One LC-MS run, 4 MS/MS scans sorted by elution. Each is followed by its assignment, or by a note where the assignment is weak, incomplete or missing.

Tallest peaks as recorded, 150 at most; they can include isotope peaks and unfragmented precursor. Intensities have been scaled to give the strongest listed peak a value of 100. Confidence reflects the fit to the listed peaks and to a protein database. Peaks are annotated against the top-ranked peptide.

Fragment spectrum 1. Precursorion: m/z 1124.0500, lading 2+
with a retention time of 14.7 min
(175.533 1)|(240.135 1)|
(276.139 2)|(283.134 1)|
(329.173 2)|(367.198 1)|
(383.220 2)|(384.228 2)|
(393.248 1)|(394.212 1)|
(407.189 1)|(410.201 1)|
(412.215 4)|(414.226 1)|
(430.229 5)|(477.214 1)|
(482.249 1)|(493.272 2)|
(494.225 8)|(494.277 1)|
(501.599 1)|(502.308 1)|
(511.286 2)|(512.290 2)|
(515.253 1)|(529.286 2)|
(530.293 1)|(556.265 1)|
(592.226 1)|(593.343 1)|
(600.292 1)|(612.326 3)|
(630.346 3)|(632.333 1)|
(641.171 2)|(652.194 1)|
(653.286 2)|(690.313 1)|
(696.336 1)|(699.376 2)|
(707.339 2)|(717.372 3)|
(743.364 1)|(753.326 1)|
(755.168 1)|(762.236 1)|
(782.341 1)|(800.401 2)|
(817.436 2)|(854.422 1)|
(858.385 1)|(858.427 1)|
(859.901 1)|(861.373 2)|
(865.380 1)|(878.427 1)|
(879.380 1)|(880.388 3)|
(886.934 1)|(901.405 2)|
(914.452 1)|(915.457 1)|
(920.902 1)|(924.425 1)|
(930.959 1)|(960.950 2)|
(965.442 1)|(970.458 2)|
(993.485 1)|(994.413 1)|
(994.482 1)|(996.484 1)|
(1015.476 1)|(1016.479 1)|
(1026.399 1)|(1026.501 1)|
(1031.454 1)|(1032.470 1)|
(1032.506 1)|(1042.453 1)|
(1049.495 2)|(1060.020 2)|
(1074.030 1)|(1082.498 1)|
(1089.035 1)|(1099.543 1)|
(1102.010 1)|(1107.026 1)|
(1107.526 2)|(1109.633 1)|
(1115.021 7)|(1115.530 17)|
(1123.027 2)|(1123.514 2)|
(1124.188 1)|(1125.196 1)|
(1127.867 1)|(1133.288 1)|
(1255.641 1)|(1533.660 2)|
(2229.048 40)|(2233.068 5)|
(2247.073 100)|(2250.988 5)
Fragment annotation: nothing assigned
First choice: no peptide assigned
Measured neutral mass: 2246.085 Da

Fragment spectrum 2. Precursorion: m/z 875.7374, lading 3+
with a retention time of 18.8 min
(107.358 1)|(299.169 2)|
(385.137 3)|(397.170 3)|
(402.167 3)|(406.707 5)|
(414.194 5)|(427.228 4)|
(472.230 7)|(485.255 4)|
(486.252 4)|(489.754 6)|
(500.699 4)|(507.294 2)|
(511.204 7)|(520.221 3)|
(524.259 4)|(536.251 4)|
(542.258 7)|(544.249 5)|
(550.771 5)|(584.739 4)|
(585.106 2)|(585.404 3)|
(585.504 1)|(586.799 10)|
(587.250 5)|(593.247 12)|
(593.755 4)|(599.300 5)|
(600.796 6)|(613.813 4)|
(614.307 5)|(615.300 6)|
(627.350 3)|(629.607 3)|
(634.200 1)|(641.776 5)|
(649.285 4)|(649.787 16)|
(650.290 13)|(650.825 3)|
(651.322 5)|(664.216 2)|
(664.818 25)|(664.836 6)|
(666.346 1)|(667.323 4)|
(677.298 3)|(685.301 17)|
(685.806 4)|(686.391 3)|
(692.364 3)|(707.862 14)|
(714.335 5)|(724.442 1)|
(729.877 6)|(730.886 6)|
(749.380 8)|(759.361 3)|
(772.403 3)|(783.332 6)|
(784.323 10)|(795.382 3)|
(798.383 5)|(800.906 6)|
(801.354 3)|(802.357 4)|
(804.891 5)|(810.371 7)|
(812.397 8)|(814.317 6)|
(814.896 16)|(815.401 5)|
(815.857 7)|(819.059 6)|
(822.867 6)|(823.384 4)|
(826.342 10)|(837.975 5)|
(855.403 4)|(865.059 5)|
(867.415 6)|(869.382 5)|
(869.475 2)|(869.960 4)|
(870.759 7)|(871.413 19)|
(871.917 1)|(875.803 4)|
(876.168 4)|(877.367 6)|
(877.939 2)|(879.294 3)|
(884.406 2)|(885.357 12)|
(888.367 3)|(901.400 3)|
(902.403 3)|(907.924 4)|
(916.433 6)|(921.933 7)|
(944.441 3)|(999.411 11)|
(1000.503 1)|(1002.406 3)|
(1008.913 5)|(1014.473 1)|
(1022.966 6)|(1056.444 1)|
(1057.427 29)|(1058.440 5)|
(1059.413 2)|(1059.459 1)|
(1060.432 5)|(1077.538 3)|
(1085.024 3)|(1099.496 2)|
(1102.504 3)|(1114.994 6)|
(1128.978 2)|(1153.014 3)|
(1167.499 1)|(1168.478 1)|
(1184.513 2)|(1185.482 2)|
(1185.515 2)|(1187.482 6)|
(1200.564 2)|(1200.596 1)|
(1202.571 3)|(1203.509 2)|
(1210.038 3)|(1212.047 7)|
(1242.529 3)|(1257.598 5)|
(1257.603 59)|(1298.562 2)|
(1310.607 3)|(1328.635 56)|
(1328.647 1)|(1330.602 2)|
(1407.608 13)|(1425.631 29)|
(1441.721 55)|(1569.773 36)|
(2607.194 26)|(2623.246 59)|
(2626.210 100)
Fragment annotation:
  485.26 y3+ +YFR
  783.33 y6+ +S(-18.01)ND
  999.41 y8+ +DT
  1056.44 y9+ +G
  1184.51 y10+ +Q
  649.29 y11++ +L
  1425.63 y13+ +GA
  798.38 y15++ +GL
  812.40 b7+
  406.71 b7++
  472.23 b8++ +M
  544.25 b10++ +SG
  1200.56 b11+ +L
  600.80 b11++
  1257.60 b12+ +G
  1328.64 b13+ +A
  664.82 b13++
  1441.72 b14+ +L
  1569.77 b15+ +Q
  871.41 b17++ +GD
  921.93 b18++ +T
  1407.61 y13-H2O+
  795.38 b7-NH3+
  1310.61 b13-H2O+
  804.89 b16-H2O++
  299.17 int VAQ
  414.19 int LQGD
  871.92 b17++ iso1
  1185.52 y10+ iso1
First choice: VVAQHNYMSGLGALQGDTS(-18.01)NDYFR, possible, 40%; else VVAQHNYMSGLGALQGDTSND(-18.01)YFR, unlikely, 30%; else VVAQHNYMSGLGALQGDT(-18.01)SNDYFR, unlikely, 20%; else other, unlikely, 10%
The doubt is over which residue is modified.
Protein match: Prepilin-type N-terminal cleavage/methylation domain-containing protein (Amuc_0394, B2UNC1)
Protein positions: 81-104
Organism: Akkermansia muciniphila
Measured neutral mass: 2624.190 Da

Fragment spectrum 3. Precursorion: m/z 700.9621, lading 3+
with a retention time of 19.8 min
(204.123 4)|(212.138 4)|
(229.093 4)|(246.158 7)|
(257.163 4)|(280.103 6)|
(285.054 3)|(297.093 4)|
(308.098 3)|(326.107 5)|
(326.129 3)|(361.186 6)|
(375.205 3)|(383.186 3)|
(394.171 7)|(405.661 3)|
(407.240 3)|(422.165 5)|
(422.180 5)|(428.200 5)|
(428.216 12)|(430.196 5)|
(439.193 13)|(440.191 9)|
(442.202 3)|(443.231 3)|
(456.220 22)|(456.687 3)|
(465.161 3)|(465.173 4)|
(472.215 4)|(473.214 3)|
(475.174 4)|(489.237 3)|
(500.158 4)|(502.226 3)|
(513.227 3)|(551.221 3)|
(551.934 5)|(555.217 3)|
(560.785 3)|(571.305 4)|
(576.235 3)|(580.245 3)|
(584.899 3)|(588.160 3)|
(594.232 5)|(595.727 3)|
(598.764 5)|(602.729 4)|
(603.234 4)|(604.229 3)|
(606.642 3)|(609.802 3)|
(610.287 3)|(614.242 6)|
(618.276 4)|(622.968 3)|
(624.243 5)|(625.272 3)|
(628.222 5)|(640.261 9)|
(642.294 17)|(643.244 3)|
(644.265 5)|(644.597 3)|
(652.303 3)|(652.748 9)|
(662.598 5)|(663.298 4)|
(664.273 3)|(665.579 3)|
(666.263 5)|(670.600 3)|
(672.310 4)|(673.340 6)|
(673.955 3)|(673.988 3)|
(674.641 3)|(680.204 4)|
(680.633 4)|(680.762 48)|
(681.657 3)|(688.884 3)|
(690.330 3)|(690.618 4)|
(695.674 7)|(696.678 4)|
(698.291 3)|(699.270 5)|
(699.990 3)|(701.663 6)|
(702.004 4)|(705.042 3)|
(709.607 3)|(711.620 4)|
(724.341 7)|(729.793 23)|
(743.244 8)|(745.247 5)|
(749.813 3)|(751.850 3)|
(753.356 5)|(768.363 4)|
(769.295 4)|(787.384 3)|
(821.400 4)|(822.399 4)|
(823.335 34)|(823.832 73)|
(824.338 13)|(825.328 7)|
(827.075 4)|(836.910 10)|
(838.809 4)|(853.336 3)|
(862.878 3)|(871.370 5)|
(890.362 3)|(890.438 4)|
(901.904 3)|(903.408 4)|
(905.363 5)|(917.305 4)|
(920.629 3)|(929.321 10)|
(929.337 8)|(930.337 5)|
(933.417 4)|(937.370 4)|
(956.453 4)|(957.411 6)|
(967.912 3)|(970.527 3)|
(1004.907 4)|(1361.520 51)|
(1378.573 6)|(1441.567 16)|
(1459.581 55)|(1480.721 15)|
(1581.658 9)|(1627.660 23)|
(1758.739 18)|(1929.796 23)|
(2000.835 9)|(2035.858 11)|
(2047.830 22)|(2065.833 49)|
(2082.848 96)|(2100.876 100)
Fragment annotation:
  246.16 y2+ +AR
  361.19 y3+ +D
  489.24 y4+ +Q
  628.22 y5+ +D(+23.96)
  743.24 y6+ +D
  929.34 y7+ +W
  465.17 y7++
  680.76 y12++
  1459.58 y13+ +V
  823.34 y14++ +W
  1758.74 y15+ +I
  1929.80 y17+ +GN
  229.09 b3+ +GNG
  456.22 b5+ +NI
  642.29 b6+ +W
  472.22 y4-NH3+
  643.24 y11-H2O++
  1441.57 y13-H2O+
  1581.66 y14-CH4SO+
  1627.66 y14-H2O+
  871.37 y15-NH3++
  326.11 b4-NH3+
  439.19 b5-NH3+
  625.27 b6-NH3+
  724.34 b7-NH3+
  2100.88 precursor+
  473.21 y4-NH3+ iso1
  930.34 y7+ iso1
First choice: GNGNIWVGGM(+15.99)GIWDDQDAR with an aluminium ion in place of three protons (+23.958 Da) (unlocalised), probable, 90%
Protein match: Outer membrane autotransporter barrel domain protein (Amuc_0687, B2UPY9)
Protein positions: 770-788
Organism: Akkermansia muciniphila
Measured neutral mass: 2099.864 Da

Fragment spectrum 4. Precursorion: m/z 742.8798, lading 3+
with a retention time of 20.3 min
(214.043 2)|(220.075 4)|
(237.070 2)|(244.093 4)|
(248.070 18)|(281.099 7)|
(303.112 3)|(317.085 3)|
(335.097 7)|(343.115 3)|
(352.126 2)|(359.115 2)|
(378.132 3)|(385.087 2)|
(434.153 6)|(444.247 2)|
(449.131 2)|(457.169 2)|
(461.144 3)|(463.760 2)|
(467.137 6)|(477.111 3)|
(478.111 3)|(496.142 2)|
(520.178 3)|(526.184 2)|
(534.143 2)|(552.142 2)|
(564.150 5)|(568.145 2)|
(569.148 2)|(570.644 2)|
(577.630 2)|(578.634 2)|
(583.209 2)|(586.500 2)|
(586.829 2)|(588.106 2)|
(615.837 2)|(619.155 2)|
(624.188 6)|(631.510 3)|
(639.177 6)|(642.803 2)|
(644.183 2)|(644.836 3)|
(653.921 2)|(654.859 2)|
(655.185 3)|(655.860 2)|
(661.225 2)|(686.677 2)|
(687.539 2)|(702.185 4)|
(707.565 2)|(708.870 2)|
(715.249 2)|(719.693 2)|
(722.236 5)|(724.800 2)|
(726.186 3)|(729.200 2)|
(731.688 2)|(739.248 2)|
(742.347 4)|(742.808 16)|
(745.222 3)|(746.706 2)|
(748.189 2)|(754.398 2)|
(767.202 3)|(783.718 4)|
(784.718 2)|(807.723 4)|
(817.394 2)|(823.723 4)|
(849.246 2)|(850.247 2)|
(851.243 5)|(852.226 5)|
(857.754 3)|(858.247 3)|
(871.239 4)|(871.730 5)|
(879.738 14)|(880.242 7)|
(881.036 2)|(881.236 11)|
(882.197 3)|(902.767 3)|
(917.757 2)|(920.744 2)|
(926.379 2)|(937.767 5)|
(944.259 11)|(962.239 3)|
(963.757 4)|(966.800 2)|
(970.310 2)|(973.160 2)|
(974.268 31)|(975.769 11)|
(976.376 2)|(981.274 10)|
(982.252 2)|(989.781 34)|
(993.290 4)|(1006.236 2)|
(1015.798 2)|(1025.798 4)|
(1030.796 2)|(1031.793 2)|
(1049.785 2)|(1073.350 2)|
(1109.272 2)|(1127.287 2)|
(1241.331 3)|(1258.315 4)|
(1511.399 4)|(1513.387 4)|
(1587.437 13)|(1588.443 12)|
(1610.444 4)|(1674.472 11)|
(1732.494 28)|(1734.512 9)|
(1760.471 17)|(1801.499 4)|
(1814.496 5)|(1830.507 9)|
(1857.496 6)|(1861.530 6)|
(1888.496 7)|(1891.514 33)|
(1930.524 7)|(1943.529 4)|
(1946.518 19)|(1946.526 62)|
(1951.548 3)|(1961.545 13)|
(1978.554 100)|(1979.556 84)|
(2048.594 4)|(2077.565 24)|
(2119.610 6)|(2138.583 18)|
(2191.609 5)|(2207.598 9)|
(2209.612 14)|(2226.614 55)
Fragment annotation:
  281.10 y2+ +MM
  1073.35 y12+
  1732.49 y19+
  631.51 y20+++ +C(+57.02)
  248.07 b2+ +SC(+57.02)
  335.10 b3+ +S
  552.14 b5+ +C(+57.02)G
  639.18 b6+ +S
  1513.39 b16+
  1946.53 b21+
  2077.57 b22+ +M
  1961.55 y21-H2O+
  317.09 b3-H2O+
  477.11 b4-H2O+
  220.08 a2+
  2226.61 precursor+
First choice: SC(+57.02)SC(+57.02)GSGASDM(+15.99)GGMGGMGGMGMM with a calcium ion in place of two protons (+37.947 Da); the site is not settled, unlikely, 30%; else SC(+57.02)SC(+57.02)GSGASDMGGM(+15.99)GGMGGMGMM + a calcium ion in place of two protons (+37.947 Da) (site open), unlikely, 5%; else other, likely, 65%
The doubt is over which residue is modified.
Measured neutral mass: 2225.618 Da

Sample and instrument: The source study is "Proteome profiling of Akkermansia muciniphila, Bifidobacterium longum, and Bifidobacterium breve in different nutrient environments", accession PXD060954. Sampled organism(s): Akkermansia muciniphila ATCC BAA-835. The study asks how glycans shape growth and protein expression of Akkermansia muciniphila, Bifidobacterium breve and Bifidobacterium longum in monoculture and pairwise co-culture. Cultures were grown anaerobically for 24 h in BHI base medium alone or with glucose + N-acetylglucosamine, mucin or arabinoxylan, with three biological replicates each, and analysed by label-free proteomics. Sample details: strain: ATCC BAA-835; treatment: monoculture; medium: BHI base medium; material: cell pellet; time: 24 h. Digest: trypsin. The mass spectrometer was timsTOF Pro.